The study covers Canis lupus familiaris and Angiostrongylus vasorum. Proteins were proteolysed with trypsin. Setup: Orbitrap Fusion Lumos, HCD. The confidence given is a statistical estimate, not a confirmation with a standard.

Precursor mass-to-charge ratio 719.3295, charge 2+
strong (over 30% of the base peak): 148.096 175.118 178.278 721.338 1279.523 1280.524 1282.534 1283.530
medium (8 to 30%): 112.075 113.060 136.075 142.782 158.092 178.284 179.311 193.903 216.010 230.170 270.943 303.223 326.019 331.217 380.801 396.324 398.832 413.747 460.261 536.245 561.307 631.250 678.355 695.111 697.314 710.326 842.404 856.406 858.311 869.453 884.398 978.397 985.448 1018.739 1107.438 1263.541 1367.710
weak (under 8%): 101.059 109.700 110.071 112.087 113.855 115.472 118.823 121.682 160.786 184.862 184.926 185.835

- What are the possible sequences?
  (+229.16)-TETC(+57.02)YTYDR (very strong, 99%)

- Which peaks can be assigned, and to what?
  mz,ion
175.12,y1
721.34,b4
230.17,intact tag
985.45,b6
136.08,immonium Y
978.40,y7
884.40,b5
856.41,a5
1263.54,b8
1107.44,y8
460.26,b2
331.22,b1
710.33,precursor-H2O^2+
561.31,b3
158.09,y1-NH3
536.25,y4-H2O
303.22,a1
112.09,immonium R-NH3

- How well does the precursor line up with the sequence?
  With a calculated m/z of 719.3295, the error comes to 0.0 ppm.

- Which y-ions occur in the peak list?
  y1, y7 and y8.

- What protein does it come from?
  Joining chain of multimeric IgA and IgM (JCHAIN, A0A8C0Q3V1, Canis lupus), residues 120 to 128.